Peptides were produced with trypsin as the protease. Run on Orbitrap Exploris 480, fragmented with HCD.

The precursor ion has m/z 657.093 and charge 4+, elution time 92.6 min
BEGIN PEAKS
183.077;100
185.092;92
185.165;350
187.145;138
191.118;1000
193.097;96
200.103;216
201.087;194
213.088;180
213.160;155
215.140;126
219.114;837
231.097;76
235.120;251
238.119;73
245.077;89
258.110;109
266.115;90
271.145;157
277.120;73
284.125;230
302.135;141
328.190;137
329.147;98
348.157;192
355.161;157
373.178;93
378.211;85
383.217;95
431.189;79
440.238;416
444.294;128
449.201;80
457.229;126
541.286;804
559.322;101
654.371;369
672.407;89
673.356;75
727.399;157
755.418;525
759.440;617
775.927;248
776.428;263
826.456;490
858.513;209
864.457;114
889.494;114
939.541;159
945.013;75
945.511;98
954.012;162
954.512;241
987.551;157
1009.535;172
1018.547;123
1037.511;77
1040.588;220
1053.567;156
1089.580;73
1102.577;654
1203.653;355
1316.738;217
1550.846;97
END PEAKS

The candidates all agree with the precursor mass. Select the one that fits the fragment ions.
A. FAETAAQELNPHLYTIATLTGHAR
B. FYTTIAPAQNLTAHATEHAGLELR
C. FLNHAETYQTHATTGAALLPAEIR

Final answer: A, FAETAAQELNPHLYTIATLTGHAR.

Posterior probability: 99%
Interpreted peaks: 183.077 int AE-H2O | 187.145 int TI-CO | 191.118 a2 | 200.103 int AQ | 201.087 int AE | 213.088 int ET-H2O | 215.140 int TI | 219.114 b2 | 231.097 int ET | 235.120 int PH | 258.110 int QE | 271.145 y5^2 | 284.125 int AET-H2O | 302.135 int AET | 329.147 int AQE | 348.157 b3 | 378.211 y7^2 | 383.217 y3 | 431.189 b4-H2O | 440.238 y4 | 449.201 b4 | 541.286 y5 | 654.371 y6 | 727.399 y13^2 | 755.418 y7 | 775.927 y14^2 | 776.428 y14^2 iso1 | 826.456 y8 | 889.494 y16^2 | 939.541 y9 | 945.013 y17-H2O^2 | 945.511 y17-H2O^2 iso1 | 954.012 y17^2 | 954.512 y17^2 iso1 | 1009.535 y18-NH3^2 | 1040.588 y10 | 1053.567 y19^2 | 1203.653 y11 | 1316.738 y12 | 1550.846 y14